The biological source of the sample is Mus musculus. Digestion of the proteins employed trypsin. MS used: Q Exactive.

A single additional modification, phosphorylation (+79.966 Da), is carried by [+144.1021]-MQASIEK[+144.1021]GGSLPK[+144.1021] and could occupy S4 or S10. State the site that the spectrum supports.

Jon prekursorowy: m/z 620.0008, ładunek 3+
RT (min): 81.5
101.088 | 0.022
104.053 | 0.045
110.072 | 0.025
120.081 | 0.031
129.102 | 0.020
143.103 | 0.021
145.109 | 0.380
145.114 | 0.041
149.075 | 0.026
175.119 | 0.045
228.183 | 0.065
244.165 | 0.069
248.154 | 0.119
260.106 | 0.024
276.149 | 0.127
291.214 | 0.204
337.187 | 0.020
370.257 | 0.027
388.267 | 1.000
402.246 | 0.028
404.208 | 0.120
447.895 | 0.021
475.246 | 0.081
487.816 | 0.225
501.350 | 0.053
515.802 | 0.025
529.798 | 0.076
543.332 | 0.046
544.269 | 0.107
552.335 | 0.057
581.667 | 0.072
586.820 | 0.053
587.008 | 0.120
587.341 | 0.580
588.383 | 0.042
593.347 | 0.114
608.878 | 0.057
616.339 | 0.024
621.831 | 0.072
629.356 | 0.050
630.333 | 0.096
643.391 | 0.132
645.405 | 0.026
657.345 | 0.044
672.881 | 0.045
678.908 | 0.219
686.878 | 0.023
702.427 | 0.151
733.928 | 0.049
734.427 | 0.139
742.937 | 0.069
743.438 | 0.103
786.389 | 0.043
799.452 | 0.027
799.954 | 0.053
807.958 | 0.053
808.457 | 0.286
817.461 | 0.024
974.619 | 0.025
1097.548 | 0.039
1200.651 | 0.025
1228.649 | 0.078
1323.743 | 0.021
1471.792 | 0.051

On the basis of y(7)²⁺ at 487.816, y(8)²⁺ at 552.335 and y(6) at 702.427, the site that fits is S4, not S10. The site of modification is S4; the peptide is [+144.1021]-MQAS[+79.9663]IEK[+144.1021]GGSLPK[+144.1021].

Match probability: 99%
Labelled peaks:
mz,ion
104.05,imm. M
145.11,tag ion
248.15,a(1)
276.15,b(1)
291.21,y(1)
370.26,y(2)-H2O
388.27,y(2)
402.25,internal EK[+144.1021]
404.21,b(2)
475.25,b(3)
487.82,y(7)²⁺
501.35,y(3)
529.80,b(7)-H3PO4²⁺
543.33,y(8)-H2O²⁺
544.27,b(4)-H3PO4
552.34,y(8)²⁺
586.82,b(9)-H3PO4²⁺
587.34,prec-H3PO4³⁺
588.38,y(4)
608.88,y(9)²⁺
630.33,b(10)-H3PO4²⁺
643.39,y(10)-H3PO4²⁺
645.41,y(5)
657.35,b(5)-H3PO4
678.91,y(11)-H3PO4²⁺
686.88,b(11)-H3PO4²⁺
702.43,y(6)
742.94,y(12)-H3PO4²⁺
743.44,y(12)-H3PO4²⁺ M+1
786.39,b(6)-H3PO4
974.62,y(7)